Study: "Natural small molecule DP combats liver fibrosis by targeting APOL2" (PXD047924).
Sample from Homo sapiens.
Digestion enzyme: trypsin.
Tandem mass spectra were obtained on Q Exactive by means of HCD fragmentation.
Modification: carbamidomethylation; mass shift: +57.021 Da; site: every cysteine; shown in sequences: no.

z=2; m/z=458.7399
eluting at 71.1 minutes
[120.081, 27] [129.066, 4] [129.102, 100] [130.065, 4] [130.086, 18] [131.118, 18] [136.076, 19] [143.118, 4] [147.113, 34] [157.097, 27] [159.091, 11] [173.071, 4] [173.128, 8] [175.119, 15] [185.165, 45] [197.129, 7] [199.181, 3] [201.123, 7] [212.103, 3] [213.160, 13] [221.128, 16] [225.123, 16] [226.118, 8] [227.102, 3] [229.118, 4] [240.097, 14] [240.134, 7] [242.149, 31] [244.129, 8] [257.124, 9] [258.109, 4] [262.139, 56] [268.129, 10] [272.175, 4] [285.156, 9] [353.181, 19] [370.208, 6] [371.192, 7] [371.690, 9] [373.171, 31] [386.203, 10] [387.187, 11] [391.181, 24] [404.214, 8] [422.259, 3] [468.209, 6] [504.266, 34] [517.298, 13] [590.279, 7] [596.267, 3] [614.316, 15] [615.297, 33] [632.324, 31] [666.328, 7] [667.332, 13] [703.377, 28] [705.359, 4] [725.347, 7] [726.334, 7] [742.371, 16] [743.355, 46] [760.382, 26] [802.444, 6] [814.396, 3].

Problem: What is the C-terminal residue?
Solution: Residue: lysine (K).

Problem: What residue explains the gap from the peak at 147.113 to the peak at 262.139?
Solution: A gap of 115.026 fits aspartate (D), residue mass 115.027.

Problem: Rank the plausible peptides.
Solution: [Carbamyl]-LQQLEDK
How sure: 90%

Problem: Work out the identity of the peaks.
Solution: a1 = 129.102 | y1-NH3 = 130.086 | y1 = 147.113 | b1 = 157.097 | int. QL = 242.149 | y2-H2O = 244.129 | int. QQ = 257.124 | y2 = 262.139 | b2-NH3 = 268.129 | b2 = 285.156 | int. QLE-H2O = 353.181 | int. QQL = 370.208 | int. QLE = 371.192 | y6-H2O++ = 371.690 | y3-H2O = 373.171 | y3 = 391.181 | y4 = 504.266 | y5-H2O = 614.316 | y5-NH3 = 615.297 | y5 = 632.324 | y6-H2O = 742.371 | y6-NH3 = 743.355 | y6 = 760.382